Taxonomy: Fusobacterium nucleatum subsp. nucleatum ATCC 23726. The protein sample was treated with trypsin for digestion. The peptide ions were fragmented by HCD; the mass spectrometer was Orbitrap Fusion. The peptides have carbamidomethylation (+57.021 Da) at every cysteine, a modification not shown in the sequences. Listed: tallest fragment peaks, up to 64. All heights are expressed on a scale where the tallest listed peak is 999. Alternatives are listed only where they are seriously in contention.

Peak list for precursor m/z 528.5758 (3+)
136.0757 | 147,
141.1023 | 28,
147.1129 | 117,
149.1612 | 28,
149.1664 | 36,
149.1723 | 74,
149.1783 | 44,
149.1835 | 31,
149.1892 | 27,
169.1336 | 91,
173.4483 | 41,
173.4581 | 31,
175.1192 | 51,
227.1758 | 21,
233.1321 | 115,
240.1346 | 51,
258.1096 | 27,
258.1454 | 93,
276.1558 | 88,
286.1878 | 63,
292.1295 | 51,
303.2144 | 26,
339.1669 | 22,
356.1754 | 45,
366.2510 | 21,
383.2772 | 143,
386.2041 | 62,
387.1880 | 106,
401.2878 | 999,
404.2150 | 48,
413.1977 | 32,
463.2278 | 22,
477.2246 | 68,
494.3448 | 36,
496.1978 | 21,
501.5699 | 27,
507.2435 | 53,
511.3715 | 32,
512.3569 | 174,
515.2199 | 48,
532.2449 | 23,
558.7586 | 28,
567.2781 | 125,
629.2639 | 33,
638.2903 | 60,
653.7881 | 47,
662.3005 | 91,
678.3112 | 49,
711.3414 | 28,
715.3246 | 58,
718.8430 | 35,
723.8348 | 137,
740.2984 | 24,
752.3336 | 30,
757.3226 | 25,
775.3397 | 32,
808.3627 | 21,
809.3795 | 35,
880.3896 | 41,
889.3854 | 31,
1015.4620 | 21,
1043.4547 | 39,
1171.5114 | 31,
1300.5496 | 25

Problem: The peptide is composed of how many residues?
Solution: The peptide is 12 residues long.

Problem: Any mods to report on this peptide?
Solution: Yes. The peptide carries the following: oxidation on M1.

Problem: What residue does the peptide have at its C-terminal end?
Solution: Lysine, written K.

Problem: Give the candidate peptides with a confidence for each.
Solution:
1. M(+15.99)LNREDNQYQEK [99%]

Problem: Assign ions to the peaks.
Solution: {"147.1129": "y1 +K", "276.1558": "y2 +E", "404.2150": "y3 +Q", "567.2781": "y4 +Y", "809.3795": "y6 +NQ", "662.3005": "y10^2", "718.8430": "y11^2 +L", "775.3397": "b6", "889.3854": "b7 +N", "258.1454": "y2-H2O", "386.2041": "y3-H2O", "387.1880": "y3-NH3", "678.3112": "y5-NH3", "339.1669": "y5-H2O^2", "653.7881": "y10-NH3^2", "711.3414": "b6-CH4SO", "233.1321": "a2", "507.2435": "prec-CH4SO^3", "515.2199": "internal NRED", "136.0757": "Y immonium"}